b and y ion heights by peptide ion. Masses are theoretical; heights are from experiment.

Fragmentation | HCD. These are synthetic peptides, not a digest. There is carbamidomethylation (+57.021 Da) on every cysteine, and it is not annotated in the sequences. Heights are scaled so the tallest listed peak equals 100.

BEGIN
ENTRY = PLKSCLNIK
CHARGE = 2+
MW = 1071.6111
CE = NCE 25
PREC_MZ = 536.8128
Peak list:
147.113 [26] y1+, 211.144 [58] b2+, 260.197 [9] y2+, 339.239 [20] b3+,
374.240 [6] y3+, 407.218 [5] b7++, 426.271 [6] b4+, 431.744 [82] y7++,
463.760 [9] b8++, 487.324 [4] y4+, 488.286 [45] y8++, 586.302 [1] b5+,
647.354 [12] y5+, 699.386 [4] b6+, 734.387 [84] y6+, 813.429 [10] b7+,
862.482 [100] y7+, 926.513 [19] b8+, 975.566 [19] y8+
END

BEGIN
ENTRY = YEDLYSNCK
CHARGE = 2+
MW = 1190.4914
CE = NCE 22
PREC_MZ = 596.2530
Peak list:
147.113 [2] y1+, 293.113 [84] b2+, 307.143 [5] y2+, 408.140 [46] b3+,
421.186 [8] y3+, 450.200 [1] y7++, 508.218 [44] y4+, 514.721 [2] y8++,
521.224 [20] b4+, 671.282 [64] y5+, 684.288 [9] b5+, 771.320 [1] b6+,
784.366 [19] y6+, 899.393 [100] y7+, 1028.435 [13] y8+
END

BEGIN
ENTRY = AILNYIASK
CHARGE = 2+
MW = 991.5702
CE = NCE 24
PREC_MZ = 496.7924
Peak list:
147.113 [3] y1+, 185.128 [39] b2+, 234.145 [7] y2+, 298.213 [6] b3+,
305.182 [10] y3+, 404.732 [15] y7++, 412.255 [1] b4+, 418.266 [7] y4+,
461.274 [3] y8++, 575.319 [3] b5+, 581.329 [11] y5+, 695.372 [36] y6+,
808.456 [100] y7+
END

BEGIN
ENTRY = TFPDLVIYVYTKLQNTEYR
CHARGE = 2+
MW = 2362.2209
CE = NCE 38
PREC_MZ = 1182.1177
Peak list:
175.119 [21] y1+, 249.123 [23] b2+, 338.182 [40] y2+, 568.273 [11] y4+,
574.287 [15] b5+, 673.356 [11] b6+, 682.315 [19] y5+, 810.374 [25] y6+,
923.458 [42] y7+, 1051.553 [34] y8+, 1152.601 [58] y9+, 1315.664 [100] y10+,
1414.733 [66] y11+, 1577.796 [71] y12+, 1690.880 [35] y13+, 1789.948 [4] y14+
END

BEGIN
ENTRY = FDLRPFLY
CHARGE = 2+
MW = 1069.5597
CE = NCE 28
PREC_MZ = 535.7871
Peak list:
182.081 [87] y1+, 263.103 [17] b2+, 295.165 [18] y2+, 315.174 [3] b5++,
376.187 [1] b3+, 388.708 [11] b6++, 445.250 [24] b7++, 532.288 [23] b4+,
539.286 [10] y4+, 629.341 [2] b5+, 695.388 [12] y5+, 776.409 [76] b6+,
808.472 [41] y6+, 889.493 [100] b7+, 923.499 [25] y7+
END

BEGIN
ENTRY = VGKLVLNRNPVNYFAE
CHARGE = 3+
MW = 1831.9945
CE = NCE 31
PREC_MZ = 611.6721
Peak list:
148.060 [100] y1+, 157.097 [1] b2+, 219.098 [64] y2+, 285.192 [5] b3+,
366.166 [6] y3+, 398.276 [8] b4+, 497.345 [8] b5+, 497.811 [13] b9++,
546.338 [6] b10++, 595.872 [20] b11++, 610.429 [3] b6+, 652.893 [82] b12++,
734.425 [63] b13++, 807.959 [14] b14++, 843.478 [7] b15++, 994.616 [4] b9+,
1304.780 [1] b12+
END

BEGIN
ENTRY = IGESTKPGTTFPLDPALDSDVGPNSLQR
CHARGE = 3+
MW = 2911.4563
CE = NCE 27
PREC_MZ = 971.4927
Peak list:
171.113 [3] b2+, 175.119 [6] y1+, 300.155 [4] b3+, 303.178 [7] y2+,
357.698 [4] y6++, 386.209 [2] y7++, 387.187 [2] b4+, 416.262 [4] y3+,
435.743 [3] y8++, 488.235 [3] b5+, 560.288 [1] b11++, 608.814 [2] b12++,
616.330 [16] b6+, 617.337 [7] y5+, 650.828 [3] y12++, 665.356 [2] b13++,
714.389 [38] y6+, 722.870 [15] b14++, 734.873 [53] y14++, 771.411 [100] y7+,
792.387 [5] y15++, 806.914 [8] b16++, 863.457 [4] b17++, 870.479 [32] y8+,
897.455 [18] y17++, 920.970 [5] b18++, 964.486 [2] b19++, 970.989 [3] y18++,
972.500 [13] b10+, 985.506 [15] y9+, 1022.000 [10] b20++, 1071.534 [6] b21++,
1072.037 [7] y20++, 1072.538 [30] y10+, 1100.044 [2] b22++, 1100.548 [3] y21++,
1119.568 [40] b11+, 1149.074 [6] y22++, 1187.565 [43] y11+, 1213.122 [1] y23++,
1216.621 [1] b12+, 1300.649 [16] y12+, 1329.705 [11] b13+, 1371.686 [6] y13+,
1400.193 [1] y27++, 1444.732 [41] b14+, 1468.739 [30] y14+, 1583.766 [7] y15+,
1612.822 [2] b16+, 1696.850 [1] y16+, 1725.906 [1] b17+, 1793.903 [2] y17+
END

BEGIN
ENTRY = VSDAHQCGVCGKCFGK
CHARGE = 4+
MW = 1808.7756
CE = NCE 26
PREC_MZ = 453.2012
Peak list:
147.113 [2] y1+, 187.108 [3] b2+, 204.134 [1] y2+, 428.694 [4] y7++,
479.878 [4] y12+++, 503.557 [14] y13+++, 506.739 [1] y9++, 511.233 [2] y4+,
536.224 [2] b14+++, 541.899 [19] y14+++, 570.910 [100] y15+++, 586.754 [2] y10++,
650.783 [5] y11++, 696.350 [5] y6+, 719.313 [4] y12++, 754.831 [2] y13++,
855.341 [3] b8+, 856.380 [9] y7+
END

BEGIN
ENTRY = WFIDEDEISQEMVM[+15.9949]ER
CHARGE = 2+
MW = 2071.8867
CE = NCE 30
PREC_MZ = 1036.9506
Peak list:
175.119 [15] y1+, 304.162 [5] y2+, 334.155 [87] b2+, 447.239 [9] b3+,
451.197 [23] y3+, 550.265 [13] y4+, 562.266 [4] b4+, 681.306 [20] y5+,
806.336 [3] b6+, 810.348 [22] y6+, 935.378 [11] b7+, 938.407 [22] y7+,
1025.439 [100] y8+, 1138.523 [31] y9+, 1267.566 [16] y10+, 1382.593 [17] y11+,
1511.635 [6] y12+, 1626.662 [26] y13+, 1739.746 [4] y14+
END